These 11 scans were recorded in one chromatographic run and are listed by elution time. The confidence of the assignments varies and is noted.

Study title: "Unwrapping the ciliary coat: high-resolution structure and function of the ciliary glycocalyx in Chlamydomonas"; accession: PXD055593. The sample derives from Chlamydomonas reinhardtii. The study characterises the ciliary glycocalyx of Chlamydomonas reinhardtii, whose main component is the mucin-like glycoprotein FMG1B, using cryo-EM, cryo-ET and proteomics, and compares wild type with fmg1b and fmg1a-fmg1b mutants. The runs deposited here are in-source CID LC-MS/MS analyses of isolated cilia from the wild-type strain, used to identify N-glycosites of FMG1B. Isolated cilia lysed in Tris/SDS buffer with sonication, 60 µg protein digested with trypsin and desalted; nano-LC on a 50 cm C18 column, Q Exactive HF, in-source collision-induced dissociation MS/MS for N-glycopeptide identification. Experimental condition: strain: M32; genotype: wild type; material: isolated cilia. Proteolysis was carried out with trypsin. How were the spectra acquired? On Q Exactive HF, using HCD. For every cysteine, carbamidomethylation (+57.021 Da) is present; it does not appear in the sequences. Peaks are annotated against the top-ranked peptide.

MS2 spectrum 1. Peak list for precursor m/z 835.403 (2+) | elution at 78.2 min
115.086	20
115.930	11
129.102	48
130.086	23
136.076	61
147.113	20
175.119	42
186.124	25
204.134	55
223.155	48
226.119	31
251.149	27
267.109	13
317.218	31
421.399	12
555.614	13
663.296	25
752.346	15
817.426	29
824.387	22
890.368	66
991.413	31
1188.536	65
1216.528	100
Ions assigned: y1 147.113, y2 204.134, y3 317.218, b8 890.368, b9 991.413, b11 1216.528, y1-H2O 129.102, y1-NH3 130.086, y2-H2O 186.124, a11 1188.536, int. HI-CO 223.155, int. PQ 226.119, int. HI 251.149, Y immonium 136.076
Potential peptides:
#1 YGGDERPDTPQHIGK (90%)
Calculated mass: 1668.7856 Da; Matched intensity: 76%; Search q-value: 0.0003; Source protein: Uncharacterized protein (CHLRE_08g367550v5, A0A2K3DGZ5); Precursor neutral mass: 1668.791 Da

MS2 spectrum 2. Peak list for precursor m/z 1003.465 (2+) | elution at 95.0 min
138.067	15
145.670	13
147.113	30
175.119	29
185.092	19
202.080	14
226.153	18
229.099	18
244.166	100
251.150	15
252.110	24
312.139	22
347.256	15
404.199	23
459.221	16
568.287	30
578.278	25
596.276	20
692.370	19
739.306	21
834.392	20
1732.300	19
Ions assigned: y1 147.113, y2 244.166, y3 404.199, y7 834.392, b5 459.221, b6 596.276, b6-H2O 578.278, a6 568.287, int. SP 185.092, int. PM 229.099, int. LH 251.150, int. HN 252.110
Potential peptides:
#1 GSSNLHNFNLSPMTTCPK with an M+1 precursor (35%)
#2 GSSNLHNFN(+0.98)LSPMTTCPK (30%)
#3 GSSNLHN(+0.98)FNLSPMTTCPK (20%)
The 1 Da shift has two readings: isotope or deamidation.
Source protein: Dynein regulatory complex subunit 6 (DRC6, A8JHD7); Precursor neutral mass: 2004.915 Da (M+1 peak)

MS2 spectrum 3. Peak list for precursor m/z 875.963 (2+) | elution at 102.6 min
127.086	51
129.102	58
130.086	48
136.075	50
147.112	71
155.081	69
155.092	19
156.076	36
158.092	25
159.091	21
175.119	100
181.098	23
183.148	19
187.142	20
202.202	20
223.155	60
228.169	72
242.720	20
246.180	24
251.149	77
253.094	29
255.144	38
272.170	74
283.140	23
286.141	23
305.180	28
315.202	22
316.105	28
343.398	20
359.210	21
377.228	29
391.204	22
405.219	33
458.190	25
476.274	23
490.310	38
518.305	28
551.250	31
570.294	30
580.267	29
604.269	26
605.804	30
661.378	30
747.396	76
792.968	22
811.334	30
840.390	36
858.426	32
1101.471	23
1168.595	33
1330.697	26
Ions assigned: y1 147.112, y2 246.180, y7 840.390, b2 155.081, b4 405.219, b5 518.305, b11^2 570.294, y1-H2O 129.102, y1-NH3 130.086, y2-H2O 228.169, a2 127.086, a4 377.228, a5 490.310
Potential peptides:
#1 GPLHLAALHDNAFM(+15.99)VK with an M+1 precursor (85%)
Calculated mass: 1748.9032 Da; Matched intensity: 32%; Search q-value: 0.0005; Source protein: Flagellar associated protein (CHLRE_14g614850v5, A0A2K3CXH6); Precursor neutral mass: 1749.911 Da (M+1 peak)

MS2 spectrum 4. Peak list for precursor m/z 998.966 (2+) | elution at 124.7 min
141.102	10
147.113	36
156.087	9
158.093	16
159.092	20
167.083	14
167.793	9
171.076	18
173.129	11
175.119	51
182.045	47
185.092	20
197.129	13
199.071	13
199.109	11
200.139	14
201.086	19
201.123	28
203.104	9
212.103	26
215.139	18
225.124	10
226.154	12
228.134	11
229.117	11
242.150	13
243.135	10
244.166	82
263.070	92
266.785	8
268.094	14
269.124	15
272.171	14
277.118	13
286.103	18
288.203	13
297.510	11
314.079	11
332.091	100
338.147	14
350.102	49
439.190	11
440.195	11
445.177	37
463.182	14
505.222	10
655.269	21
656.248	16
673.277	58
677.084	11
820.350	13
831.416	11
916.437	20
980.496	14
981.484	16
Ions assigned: y1 147.113, y2 244.166, y9 916.437, b2 263.070, b3 350.102, b4 463.182, y2-H2O 226.154, b2-CH4SO 199.071, b3-CH4SO 286.103, b3-H2O 332.091, b4-H2O 445.177, int. PNG 269.124
Potential peptides:
#1 DM(+15.99)SLIEVEFPNGSTTDPK with an M+1 precursor (80%)
Precursor neutral mass: 1995.917 Da (M+1 peak)

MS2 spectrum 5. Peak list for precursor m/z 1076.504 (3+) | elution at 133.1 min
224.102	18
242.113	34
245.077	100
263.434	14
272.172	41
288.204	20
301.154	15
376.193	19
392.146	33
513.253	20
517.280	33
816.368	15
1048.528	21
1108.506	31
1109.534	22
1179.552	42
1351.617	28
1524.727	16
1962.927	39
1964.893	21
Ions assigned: y4 376.193, y5 513.253, y10 1108.506, y11 1179.552, y13 1351.617, y19 1962.927, b2 245.077, b3 392.146, int. SPG-H2O 224.102, int. SPG 242.113, int. PGSFK 517.280
Potential peptides:
#1 DEFATPSPGSFKPASGWIGDAPTYSFHGGSR with an M+1 precursor (90%)
Calculated mass: 3225.4792 Da; Matched intensity: 68%; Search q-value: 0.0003; Source protein: Uncharacterized protein (CHLRE_12g517050v5, A8J6A9); Precursor neutral mass: 3226.490 Da (M+1 peak)

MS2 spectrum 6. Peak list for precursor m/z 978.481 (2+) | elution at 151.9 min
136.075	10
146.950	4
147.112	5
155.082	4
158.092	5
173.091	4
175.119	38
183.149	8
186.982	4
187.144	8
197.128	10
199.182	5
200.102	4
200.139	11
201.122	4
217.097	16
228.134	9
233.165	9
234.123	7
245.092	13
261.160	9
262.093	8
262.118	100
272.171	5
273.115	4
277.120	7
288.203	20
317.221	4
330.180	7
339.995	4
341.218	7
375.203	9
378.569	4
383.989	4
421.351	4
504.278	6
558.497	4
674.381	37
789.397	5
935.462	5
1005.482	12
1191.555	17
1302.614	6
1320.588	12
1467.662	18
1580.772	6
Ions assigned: y1 175.119, y2 288.203, y4 504.278, y6 674.381, y9 1005.482, y11 1191.555, y12 1320.588, y13 1467.662, b2 262.118, b3 375.203, y1-NH3 158.092, b2-NH3 245.092, a2 234.123, int. NI-CO 200.139, int. LS 201.122, int. NI 228.134, int. LF-CO 233.165, int. LF 261.160, int. FE 277.120, int. NIL 341.218
Potential peptides:
#1 FNILFEGESEDGLSELR with an M+1 precursor (99%)
Calculated mass: 1953.9320 Da; Matched intensity: 70%; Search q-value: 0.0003; Source protein: AAA+ ATPase domain-containing protein (CHLRE_06g297850v5, A0A2K3DQQ4); Precursor neutral mass: 1954.947 Da (M+1 peak)

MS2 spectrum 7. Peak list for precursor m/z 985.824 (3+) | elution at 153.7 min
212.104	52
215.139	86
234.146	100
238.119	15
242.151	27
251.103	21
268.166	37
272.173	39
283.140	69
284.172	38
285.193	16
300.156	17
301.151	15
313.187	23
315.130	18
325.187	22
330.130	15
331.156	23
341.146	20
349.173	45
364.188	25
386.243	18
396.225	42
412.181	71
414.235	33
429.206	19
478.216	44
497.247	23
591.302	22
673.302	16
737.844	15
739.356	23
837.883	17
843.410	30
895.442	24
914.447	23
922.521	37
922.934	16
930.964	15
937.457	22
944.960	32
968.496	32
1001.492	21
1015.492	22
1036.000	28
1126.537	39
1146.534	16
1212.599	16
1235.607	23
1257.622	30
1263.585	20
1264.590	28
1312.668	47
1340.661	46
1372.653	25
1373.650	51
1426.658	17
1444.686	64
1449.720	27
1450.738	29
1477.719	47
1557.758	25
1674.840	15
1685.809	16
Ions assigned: y2 234.146, y3 349.173, y4 478.216, y5 591.302, y25^3 914.447, b2 215.139, b12 1212.599, b13 1340.661, b14 1477.719, b14^2 739.356, b18^2 944.960, b19^2 1001.492, b21^2 1126.537, y3-H2O 331.156, b15-NH3 1557.758, b20-H2O^2 1036.000, a13 1312.668, a14 1449.720, int. PNA 283.140, int. NAE 315.130, int. PAGD 341.146, int. ISY 364.188, int. PNAE 412.181, int. PAGDR 497.247
Potential peptides:
#1 TLPAGDRPEAFGQHPNAEISYLIEDSK (90%)
Calculated mass: 2954.4410 Da; Matched intensity: 47%; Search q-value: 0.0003; Source protein: Dynein-1-beta heavy chain, flagellar inner arm I1 complex (DHC10, Q9MBF8); Precursor neutral mass: 2954.450 Da

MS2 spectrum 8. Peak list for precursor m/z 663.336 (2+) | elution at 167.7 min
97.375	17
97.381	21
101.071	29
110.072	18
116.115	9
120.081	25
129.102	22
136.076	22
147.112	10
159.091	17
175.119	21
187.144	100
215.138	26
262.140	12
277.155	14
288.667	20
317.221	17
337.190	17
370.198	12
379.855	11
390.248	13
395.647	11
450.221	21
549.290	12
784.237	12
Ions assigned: y1 147.112, y2 262.140, y4 450.221, y5 549.290, b2 215.138, y1-H2O 129.102, a2 187.144, W immonium 159.091
Potential peptides:
#1 TLTTSSWVSTDK (90%)
Calculated mass: 1324.6511 Da; Matched intensity: 43%; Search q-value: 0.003; Precursor neutral mass: 1324.657 Da

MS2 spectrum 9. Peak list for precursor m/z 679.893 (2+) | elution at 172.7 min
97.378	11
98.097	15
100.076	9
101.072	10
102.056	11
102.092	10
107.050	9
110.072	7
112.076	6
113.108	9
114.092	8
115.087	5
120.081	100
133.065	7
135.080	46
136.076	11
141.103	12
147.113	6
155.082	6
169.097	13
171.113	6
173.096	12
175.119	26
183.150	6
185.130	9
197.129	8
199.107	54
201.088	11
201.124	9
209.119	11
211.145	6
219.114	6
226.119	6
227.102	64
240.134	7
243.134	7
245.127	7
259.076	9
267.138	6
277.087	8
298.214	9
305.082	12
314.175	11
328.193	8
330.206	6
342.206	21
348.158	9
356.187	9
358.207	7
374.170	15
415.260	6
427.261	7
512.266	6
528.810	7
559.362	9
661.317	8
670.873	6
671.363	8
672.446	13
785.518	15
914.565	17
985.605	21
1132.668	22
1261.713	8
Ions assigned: y1 175.119, y5 559.362, y6 672.446, y7 785.518, y8 914.565, y9 985.605, y10 1132.668, y11 1261.713, b2 227.102, b3 374.170, y2-NH3 245.127, y3-NH3 358.207, a2 199.107, precursor-H2O^2 670.873, int. LA 185.130, int. AE 201.088, int. LS 201.124, int. FA 219.114, int. EL 243.134, int. LLA 298.214, E immonium 102.056, F immonium 120.081
Potential peptides:
#1 PEFAELLALLSR (99%)
Calculated mass: 1357.7606 Da; Matched intensity: 52%; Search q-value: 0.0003; Source protein: AAA+ ATPase domain-containing protein (CHLRE_17g747247v5, A0A2K3CS49); Precursor neutral mass: 1357.771 Da

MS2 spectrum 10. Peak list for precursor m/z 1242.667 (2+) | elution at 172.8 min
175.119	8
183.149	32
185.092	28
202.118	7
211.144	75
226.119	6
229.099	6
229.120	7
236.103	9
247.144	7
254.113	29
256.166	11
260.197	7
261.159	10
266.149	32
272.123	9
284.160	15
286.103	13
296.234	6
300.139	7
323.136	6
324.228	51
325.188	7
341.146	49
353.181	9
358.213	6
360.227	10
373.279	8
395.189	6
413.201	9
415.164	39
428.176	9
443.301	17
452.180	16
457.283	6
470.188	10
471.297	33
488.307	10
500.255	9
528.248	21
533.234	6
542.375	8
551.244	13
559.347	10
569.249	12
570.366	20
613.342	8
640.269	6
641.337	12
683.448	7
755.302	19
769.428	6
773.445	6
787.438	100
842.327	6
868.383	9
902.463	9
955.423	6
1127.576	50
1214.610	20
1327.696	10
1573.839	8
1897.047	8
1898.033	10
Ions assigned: y2 260.197, y3 373.279, y4 488.307, y5 559.347, y7 787.438, y8 902.463, y11 1127.576, y12 1214.610, y13 1327.696, y15 1573.839, y18 1897.047, y7-H2O 769.428, b3-H2O 286.103, b5-H2O 470.188, b6-H2O 569.249, int. PGA 226.119, int. SSP-H2O 254.113, int. PSV-H2O 266.149, int. SSP 272.123, int. PSV 284.160, int. PMA 300.139, int. PLI 324.228, int. PGAD 341.146, int. IFV 360.227, int. ADPM 415.164, int. PLIF 471.297, int. PMADL 528.248, int. PLIFV 570.366, int. PMADLL 641.337, int. PLIFVL 683.448
Potential peptides:
#1 ESSPSVPLIFVLSPGADPMADLLK with an M+1 precursor (90%)
Calculated mass: 2482.3029 Da; Matched intensity: 61%; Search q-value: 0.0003; Source protein: Uncharacterized protein (CHLRE_09g392282v5, A0A2K3DE97); Precursor neutral mass: 2483.319 Da (M+1 peak)

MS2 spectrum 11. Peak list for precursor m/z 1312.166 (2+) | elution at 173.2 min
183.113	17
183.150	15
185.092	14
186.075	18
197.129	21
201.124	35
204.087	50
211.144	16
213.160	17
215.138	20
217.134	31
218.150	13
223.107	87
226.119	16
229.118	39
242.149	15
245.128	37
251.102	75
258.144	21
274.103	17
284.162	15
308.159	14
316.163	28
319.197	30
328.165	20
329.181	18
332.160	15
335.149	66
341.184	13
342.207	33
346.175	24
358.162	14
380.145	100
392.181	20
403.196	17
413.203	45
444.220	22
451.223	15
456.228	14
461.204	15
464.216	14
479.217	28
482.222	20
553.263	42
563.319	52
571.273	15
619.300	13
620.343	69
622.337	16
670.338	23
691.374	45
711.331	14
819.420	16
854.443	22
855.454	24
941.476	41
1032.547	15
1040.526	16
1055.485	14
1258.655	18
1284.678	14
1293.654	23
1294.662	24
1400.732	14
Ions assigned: y2 218.150, y3 319.197, y5 563.319, y6 620.343, y7 691.374, y8 854.443, y9 941.476, y10 1040.526, y12 1258.655, y14 1400.732, b2 251.102, b3 380.145, b4 479.217, b12 1293.654, y2-NH3 201.124, b4-H2O 461.204, a2 223.107, a4 451.223, int. LT-H2O 197.129, int. VL 213.160, int. LT 215.138, int. PF-CO 217.134, int. AGP 226.119, int. EV 229.118, int. PF 245.128, int. TGD 274.103, int. PFT-H2O 328.165, int. PFT 346.175, int. YEV 392.181, int. GPFT 403.196, b12 iso1 1294.662
Potential peptides:
#1 SYEVLTGDMLLAAAFVSYAGPFTAK with an M+1 precursor (99%)
Calculated mass: 2621.3087 Da; Matched intensity: 59%; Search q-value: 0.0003; Precursor neutral mass: 2622.317 Da (M+1 peak)